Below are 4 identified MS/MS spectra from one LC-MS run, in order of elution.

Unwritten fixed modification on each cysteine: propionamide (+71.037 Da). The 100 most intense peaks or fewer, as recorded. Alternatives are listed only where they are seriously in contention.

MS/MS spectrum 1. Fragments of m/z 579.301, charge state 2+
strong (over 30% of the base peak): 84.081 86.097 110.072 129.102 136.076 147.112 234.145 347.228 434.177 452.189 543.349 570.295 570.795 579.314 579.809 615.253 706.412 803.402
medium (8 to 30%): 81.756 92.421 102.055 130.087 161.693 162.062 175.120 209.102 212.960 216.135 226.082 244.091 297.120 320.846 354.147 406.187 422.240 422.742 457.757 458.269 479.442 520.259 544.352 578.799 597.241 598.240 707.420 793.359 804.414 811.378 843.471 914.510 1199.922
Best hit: ENAHYPVLSK, almost certain
Identified fragments: 234.145 y2 | 147.112 y1 | 129.102 y1-H2O | 543.349 y5 | 570.295 precursor-H2O++ | 86.097 imm(L/I) | 84.081 imm(K-NH3) | 434.177 b4-H2O | 110.072 imm(H) | 570.795 precursor-H2O++ isotope | 706.412 y6 | 136.076 imm(Y) | 615.253 b5 | 452.189 b4 | 347.228 y3 | 216.135 y2-H2O | 811.378 b7 | 597.241 b5-H2O | 422.240 y7++ | 130.087 y1-NH3 | 843.471 y7 | 406.187 b7++ | 244.091 b2 | 793.359 b7-H2O | 102.055 a1 | 209.102 internal AH | 226.082 b2-H2O | 914.510 y8 | 598.240 b5-H2O isotope | 297.120 b3-H2O | 707.420 y6 isotope | 544.352 y5 isotope | 422.742 y7++ isotope | 457.757 y8++

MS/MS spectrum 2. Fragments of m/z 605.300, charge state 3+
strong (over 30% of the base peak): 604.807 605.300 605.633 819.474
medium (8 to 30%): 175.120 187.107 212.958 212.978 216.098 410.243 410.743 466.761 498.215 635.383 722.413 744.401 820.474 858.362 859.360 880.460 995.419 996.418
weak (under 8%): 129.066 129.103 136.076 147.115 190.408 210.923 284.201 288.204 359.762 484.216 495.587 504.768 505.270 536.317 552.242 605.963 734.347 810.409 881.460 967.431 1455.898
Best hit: [Acetyl]-ASEGREGEHPSVTLFR, highly likely
Identified fragments: 605.300 precursor+++ | 605.633 precursor+++ isotope | 819.474 y7 | 858.362 b8 | 995.419 b9 | 410.243 y7++ | 175.120 y1 | 820.474 y7 isotope | 410.743 y7++ isotope | 498.215 b9++ | 722.413 y6 | 859.360 b8 isotope | 187.107 internal SV | 635.383 y5 | 996.418 b9 isotope | 536.317 y4 | 605.963 precursor+++ 2nd isotope | 967.431 a9

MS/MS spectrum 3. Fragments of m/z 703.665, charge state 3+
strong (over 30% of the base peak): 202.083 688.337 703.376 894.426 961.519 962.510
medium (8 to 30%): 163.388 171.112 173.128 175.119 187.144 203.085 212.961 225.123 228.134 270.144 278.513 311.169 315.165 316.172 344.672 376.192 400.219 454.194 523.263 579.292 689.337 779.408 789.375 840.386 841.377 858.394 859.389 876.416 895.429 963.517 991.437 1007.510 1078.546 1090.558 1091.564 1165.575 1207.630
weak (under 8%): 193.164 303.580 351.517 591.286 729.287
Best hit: [Acetyl]-SLNNSSNVFLDSTPSNTNR, highly likely
Identified fragments: 688.337 y6 | 991.437 y9 | 344.672 y6++ | 876.416 y8 | 858.394 b8 | 225.123 b2-H2O | 689.337 y6 isotope | 175.119 y1 | 840.386 b8-H2O | 454.194 b4-NH3 | 591.286 y5

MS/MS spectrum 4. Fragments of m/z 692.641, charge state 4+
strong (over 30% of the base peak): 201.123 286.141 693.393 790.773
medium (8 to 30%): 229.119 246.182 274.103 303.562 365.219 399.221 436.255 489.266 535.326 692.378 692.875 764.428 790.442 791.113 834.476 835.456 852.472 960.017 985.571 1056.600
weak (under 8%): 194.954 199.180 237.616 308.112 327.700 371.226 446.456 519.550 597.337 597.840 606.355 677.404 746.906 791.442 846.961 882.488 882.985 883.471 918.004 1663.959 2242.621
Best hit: DLGLPPGIAVAASLIDAHAGGLGVIGADVK, highly likely
Identified fragments: 286.141 b3 | 790.773 y26+++ isotope | 201.123 a2 | 229.119 b2 | 790.442 y26+++ | 791.113 y26+++ 2nd isotope | 246.182 y2 | 1056.600 y12 | 489.266 y5 | 365.219 internal GLPP | 436.255 internal PPGIA | 535.326 internal PPGIAV | 985.571 y11 | 834.476 b9 | 399.221 b4 | 918.004 y20++ | 791.442 y26+++ 3rd isotope | 746.906 y16++ | 882.985 y19++ isotope | 882.488 y19++ | 846.961 y18++ | 371.226 a4 | 597.840 y13++ isotope | 597.337 y13++

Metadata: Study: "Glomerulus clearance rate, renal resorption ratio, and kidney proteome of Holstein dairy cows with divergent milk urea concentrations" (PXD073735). Biological source: Bos taurus. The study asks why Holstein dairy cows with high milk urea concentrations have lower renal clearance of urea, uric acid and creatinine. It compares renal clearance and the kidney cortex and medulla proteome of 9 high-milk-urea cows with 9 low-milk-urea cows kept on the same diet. Sample conditions: strain: German Holstein; material: kidney cortex and medulla; medium: total mixed ration, 15% crude protein. The protein sample was treated with trypsin for digestion. Mass spectrometer used: Q Exactive HF.